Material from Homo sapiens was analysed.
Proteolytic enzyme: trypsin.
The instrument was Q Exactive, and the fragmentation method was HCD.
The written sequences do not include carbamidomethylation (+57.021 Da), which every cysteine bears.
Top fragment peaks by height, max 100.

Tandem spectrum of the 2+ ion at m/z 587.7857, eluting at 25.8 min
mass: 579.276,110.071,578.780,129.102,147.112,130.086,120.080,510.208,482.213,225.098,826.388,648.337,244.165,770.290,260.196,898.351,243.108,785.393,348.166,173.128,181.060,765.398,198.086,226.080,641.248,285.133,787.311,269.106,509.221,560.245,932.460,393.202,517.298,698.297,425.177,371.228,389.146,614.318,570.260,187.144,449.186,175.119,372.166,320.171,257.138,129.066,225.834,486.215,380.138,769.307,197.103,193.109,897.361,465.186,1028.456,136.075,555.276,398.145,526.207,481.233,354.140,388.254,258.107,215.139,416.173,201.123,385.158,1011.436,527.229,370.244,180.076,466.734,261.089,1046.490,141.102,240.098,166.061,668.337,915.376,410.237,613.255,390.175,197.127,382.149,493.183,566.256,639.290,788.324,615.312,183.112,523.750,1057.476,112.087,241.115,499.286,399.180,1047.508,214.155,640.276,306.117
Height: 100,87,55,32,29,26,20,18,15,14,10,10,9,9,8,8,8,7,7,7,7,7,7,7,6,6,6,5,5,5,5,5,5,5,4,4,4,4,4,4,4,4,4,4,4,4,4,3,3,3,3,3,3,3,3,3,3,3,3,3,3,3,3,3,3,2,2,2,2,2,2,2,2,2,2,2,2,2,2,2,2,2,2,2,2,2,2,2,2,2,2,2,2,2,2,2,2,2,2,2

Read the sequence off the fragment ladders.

At charge 2+, a precursor m/z of 587.7857 gives a neutral mass of 1173.557 Da.

Here is the y series, read from the C-terminus and starting from water plus a proton (19.018):
y1 147.112: +128.094 = K
y2 260.196: +113.084 = L/I
y3 388.254: +128.058 = Q
y4 517.298: +129.044 = E
y5 648.337: +131.039 = M
y6 785.393: +137.056 = H
y7 932.460: +147.067 = F
y8 1046.490: +114.030 = N
From the end of the y ladder to the whole peptide (MH+): 128.07 = Q

From the N-terminus, the b series, with one proton (1.007) as its origin:
b2 243.108: +242.101 = possibly N + Q (order not shown)
b3 390.175: +147.067 = F
b4 527.229: +137.054 = H
b6 787.311: +260.082 = possibly E + M (order not shown)
b7 915.376: +128.065 = Q
b8 1028.456: +113.080 = L/I
Gap between the last b ion and the whole peptide (MH+, less water): 128.10 = K

The peptide comes out as QNFHMEQLK, calculated mass 1173.560 Da. Telling L from I takes more than these masses.

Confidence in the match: high
Identified fragments: 110.07 (H immonium) | 120.08 (F immonium) | 129.10 (y1-H2O) | 130.09 (y1-NH3) | 147.11 (y1) | 225.10 (b2-H2O) | 226.08 (b2-NH3) | 240.10 (EQ-H2O internal) | 243.11 (b2) | 257.14 (FH-CO internal) | 258.11 (EQ internal) | 260.20 (y2) | 261.09 (ME internal) | 269.11 (HM internal) | 285.13 (FH internal) | 370.24 (y3-H2O) | 371.23 (y3-NH3) | 372.17 (b3-H2O) | 380.14 (HME-H2O internal) | 385.16 (b6-H2O++) | 388.25 (y3) | 389.15 (MEQ internal) | 390.18 (b3) | 393.20 (y6++) | 398.15 (HME internal) | 416.17 (FHM internal) | 449.19 (b7-H2O++) | 466.73 (y7++) | 499.29 (y4-H2O) | 509.22 (b4-H2O) | 510.21 (b4-NH3) | 517.30 (y4) | 523.75 (y8++) | 526.21 (HMEQ internal) | 527.23 (b4) | 578.78 (p-H2O++) | 579.28 (p-NH3++) | 641.25 (b5-NH3) | 648.34 (y5) | 769.31 (b6-H2O) | 770.29 (b6-NH3) | 785.39 (y6) | 787.31 (b6) | 897.36 (b7-H2O) | 898.35 (b7-NH3) | 915.38 (b7) | 932.46 (y7) | 1011.44 (b8-NH3) | 1028.46 (b8) | 1046.49 (y8)